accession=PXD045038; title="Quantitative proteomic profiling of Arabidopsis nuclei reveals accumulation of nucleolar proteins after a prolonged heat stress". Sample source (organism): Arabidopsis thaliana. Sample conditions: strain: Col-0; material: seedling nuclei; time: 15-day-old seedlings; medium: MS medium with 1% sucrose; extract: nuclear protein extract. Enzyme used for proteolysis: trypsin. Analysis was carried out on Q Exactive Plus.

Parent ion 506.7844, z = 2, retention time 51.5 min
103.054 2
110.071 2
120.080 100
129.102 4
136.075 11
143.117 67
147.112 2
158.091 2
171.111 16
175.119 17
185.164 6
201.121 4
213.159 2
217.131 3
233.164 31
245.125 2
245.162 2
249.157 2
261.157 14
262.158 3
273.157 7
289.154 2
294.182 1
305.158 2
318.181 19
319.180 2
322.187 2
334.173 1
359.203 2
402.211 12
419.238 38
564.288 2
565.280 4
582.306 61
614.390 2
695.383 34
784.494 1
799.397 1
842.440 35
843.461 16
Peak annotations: [(175.12, "y1"), (322.19, "y2"), (419.24, "y3"), (582.31, "y4"), (695.38, "y5"), (842.44, "y6"), (171.11, "b2"), (318.18, "b3"), (158.09, "y1-NH3"), (305.16, "y2-NH3"), (402.21, "y3-NH3"), (564.29, "y4-H2O"), (565.28, "y4-NH3"), (143.12, "a2"), (217.13, "int(PF-CO)"), (233.16, "int(IF-CO)"), (245.13, "int(PF)"), (261.16, "int(IF)"), (120.08, "Imm-F"), (136.08, "Imm-Y")]
Suggested sequence: GIFLYPFR
Reliability: confident, 99%
Modifications: none
Intensity explained: 88%
Cleavages seen: 6 of 7
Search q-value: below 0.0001
Source protein: 15.7 kDa heat shock protein, peroxisomal (HSP15.7, Q9FHQ3)
Order not shown by the fragments: G1-I2